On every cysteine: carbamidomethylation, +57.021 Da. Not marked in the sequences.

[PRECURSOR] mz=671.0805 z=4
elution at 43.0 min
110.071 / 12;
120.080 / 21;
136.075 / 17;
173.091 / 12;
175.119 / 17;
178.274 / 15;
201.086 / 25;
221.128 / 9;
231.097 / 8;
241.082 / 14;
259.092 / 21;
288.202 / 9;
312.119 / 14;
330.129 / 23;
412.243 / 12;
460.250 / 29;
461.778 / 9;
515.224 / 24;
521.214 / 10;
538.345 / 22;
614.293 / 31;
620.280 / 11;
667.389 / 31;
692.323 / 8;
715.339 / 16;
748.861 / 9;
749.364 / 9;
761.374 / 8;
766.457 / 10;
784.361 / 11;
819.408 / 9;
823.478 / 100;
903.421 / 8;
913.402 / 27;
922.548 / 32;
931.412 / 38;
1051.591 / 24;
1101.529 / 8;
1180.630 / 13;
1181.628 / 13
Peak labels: 175.119 -> y1, 288.202 -> y2, 538.345 -> y4, 667.389 -> y5, 766.457 -> y6, 823.478 -> y7, 412.243 -> y7++, 922.548 -> y8, 461.778 -> y8++, 1051.591 -> y9, 1180.630 -> y10, 819.408 -> y15++, 515.224 -> b4, 614.293 -> b5, 715.339 -> b6, 931.412 -> b8, 1101.529 -> b10, 784.361 -> b7-H2O, 913.402 -> b8-H2O, 221.128 -> a2, 903.421 -> a8, 173.091 -> int. AE-CO, 201.086 -> int. AE, 231.097 -> int. EE-CO, 241.082 -> int. EE-H2O, 259.092 -> int. EE, 312.119 -> int. AEE-H2O, 330.129 -> int. AEE, 110.071 -> H immonium, 120.080 -> F immonium, 1181.628 -> y10 iso1
Proposed sequence: TFEHVTSEIGAEEAEEVGVEHLLR
Probability correct: 0.99
Other candidates: nothing close
Backbone bonds with an ion: 15 of 23
Protein match: 26S proteasome non-ATPase regulatory subunit 7 (PSMD7, P51665)
Position in protein: 154-177
Protein's organism: Homo sapiens
Neutral mass: 2680.293 Da

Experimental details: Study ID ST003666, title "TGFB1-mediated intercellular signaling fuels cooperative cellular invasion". The sample was sourced from Homo sapiens. The sample: material: conditioned medium; strain: follower subpopulation. Enzyme: trypsin. MS instrument: Thermo Orbitrap Fusion Lumos Tribrid | fragmentation: HCD.